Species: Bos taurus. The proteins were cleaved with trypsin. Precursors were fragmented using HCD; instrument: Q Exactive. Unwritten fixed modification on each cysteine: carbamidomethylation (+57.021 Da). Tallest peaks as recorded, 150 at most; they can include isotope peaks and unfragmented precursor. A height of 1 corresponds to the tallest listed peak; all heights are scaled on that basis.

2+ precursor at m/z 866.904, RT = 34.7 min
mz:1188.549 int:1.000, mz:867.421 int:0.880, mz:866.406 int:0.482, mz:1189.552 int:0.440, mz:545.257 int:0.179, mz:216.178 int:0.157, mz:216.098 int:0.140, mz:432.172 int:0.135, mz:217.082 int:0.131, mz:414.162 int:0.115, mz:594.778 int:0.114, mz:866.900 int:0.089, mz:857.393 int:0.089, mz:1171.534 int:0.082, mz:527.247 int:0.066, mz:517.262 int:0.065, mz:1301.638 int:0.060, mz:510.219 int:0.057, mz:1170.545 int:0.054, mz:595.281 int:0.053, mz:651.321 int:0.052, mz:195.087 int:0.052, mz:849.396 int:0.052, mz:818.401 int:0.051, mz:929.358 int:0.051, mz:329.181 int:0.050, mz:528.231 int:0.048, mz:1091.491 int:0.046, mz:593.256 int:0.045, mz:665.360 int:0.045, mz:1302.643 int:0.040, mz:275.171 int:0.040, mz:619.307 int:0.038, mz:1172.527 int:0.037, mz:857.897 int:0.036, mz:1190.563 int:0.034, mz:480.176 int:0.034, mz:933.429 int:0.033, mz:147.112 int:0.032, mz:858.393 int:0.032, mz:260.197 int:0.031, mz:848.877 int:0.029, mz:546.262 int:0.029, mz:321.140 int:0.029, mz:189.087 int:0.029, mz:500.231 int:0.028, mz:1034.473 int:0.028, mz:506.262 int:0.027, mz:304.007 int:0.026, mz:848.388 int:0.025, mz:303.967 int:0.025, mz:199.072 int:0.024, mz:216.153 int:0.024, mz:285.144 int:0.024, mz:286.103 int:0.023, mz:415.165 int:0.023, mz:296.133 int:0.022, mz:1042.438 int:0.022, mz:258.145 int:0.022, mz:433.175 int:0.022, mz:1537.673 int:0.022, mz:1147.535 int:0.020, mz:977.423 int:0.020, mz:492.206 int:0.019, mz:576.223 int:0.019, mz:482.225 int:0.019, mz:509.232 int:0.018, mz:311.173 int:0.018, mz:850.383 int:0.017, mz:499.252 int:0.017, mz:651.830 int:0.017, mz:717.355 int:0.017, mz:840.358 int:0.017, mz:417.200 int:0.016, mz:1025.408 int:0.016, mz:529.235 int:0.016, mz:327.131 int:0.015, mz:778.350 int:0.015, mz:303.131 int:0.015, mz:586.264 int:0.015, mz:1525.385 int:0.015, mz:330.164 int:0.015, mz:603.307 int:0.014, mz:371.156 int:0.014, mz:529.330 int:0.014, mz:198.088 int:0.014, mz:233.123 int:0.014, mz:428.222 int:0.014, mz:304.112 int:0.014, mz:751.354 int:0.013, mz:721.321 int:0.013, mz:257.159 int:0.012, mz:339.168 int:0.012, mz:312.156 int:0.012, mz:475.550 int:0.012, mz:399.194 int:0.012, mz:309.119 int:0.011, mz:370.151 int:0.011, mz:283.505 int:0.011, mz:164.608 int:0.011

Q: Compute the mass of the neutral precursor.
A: M = (m/z − 1.00728) × 2 = 1731.793 Da.

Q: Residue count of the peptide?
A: Peptide length = 16 residues.

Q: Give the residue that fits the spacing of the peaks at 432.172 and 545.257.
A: A gap of 113.085 fits leucine or isoleucine (L/I), residue mass 113.084.

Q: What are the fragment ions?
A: 147.112 y1 +K, 260.197 y2 +L, 603.307 y5 +NND, 717.355 y6 +N, 818.401 y7 +T, 933.429 y8 +D, 1034.473 y9 +T, 1091.491 y10 +G, 1188.549 y11 +P, 594.778 y11^2, 1301.638 y12 +L, 651.321 y12^2, 217.082 b2 +SE, 304.112 b3 +S, 432.172 b4 +Q, 545.257 b5 +L, 509.232 y9-NH3^2, 1170.545 y11-H2O, 586.264 y11-NH3^2, 199.072 b2-H2O, 286.103 b3-H2O, 414.162 b4-H2O, 527.247 b5-H2O, 528.231 b5-NH3, 189.087 a2, 517.262 a5, 866.900 parent^2, 198.088 SQ-H2O internal, 216.098 SQ internal, 311.173 SQL-H2O internal, 329.181 SQL internal, 371.156 PGTD internal, 415.165 b4-H2O iso1, 433.175 b4 iso1, 529.235 b5-NH3 iso1, 546.262 b5 iso1, 595.281 y11^2 iso1, 1189.552 y11 iso1, 1190.563 y11 iso2, 1302.643 y12 iso1

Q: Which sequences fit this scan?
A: SESQLPGTDTNNNDLK, probability 0.99

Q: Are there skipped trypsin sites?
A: Missed cleavages: none.

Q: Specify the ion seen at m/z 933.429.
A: m/z 933.429 is y8: the last 8 residues (DTNNNDLK), charge 1+.